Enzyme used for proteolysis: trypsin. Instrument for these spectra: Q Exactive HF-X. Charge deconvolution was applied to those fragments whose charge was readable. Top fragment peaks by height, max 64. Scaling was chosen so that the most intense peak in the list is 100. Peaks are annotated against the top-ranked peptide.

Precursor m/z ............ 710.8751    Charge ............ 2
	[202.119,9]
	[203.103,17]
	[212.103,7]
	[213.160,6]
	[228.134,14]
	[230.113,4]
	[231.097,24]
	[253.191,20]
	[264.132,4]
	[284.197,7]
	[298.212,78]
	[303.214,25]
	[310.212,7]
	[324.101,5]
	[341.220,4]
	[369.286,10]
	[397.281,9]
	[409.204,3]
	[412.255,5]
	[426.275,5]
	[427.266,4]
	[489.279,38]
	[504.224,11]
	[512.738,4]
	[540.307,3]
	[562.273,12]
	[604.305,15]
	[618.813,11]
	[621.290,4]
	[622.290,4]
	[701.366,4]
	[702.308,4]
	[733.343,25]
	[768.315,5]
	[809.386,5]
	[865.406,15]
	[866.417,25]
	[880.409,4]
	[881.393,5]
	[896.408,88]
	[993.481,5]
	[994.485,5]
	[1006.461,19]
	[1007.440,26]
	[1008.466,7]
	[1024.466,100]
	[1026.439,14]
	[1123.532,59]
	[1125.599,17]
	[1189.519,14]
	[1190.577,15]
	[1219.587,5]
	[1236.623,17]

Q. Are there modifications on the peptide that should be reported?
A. No, nothing to report.

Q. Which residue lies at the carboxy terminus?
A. R, that is, arginine.

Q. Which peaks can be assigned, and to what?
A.
m/z 303.214: y2 +KR
m/z 489.279: y4 +GE
m/z 604.305: y5 +D
m/z 733.343: y6 +E
m/z 896.408: y7 +Y
m/z 1024.466: y8 +Q
m/z 512.738: y8++
m/z 1123.532: y9 +V
m/z 562.273: y9++
m/z 1236.623: y10 +L
m/z 618.813: y10++
m/z 298.212: b3 +IAL
m/z 397.281: b4 +V
m/z 1006.461: y8-H2O
m/z 1007.440: y8-NH3
m/z 504.224: y8-NH3++
m/z 1219.587: y10-NH3
m/z 369.286: a4
m/z 213.160: internal LV
m/z 228.134: internal VQ
m/z 284.197: internal ALV
m/z 341.220: internal LVQ
m/z 412.255: internal ALVQ

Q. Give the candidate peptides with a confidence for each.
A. IALVQYEDGEKR - 0.99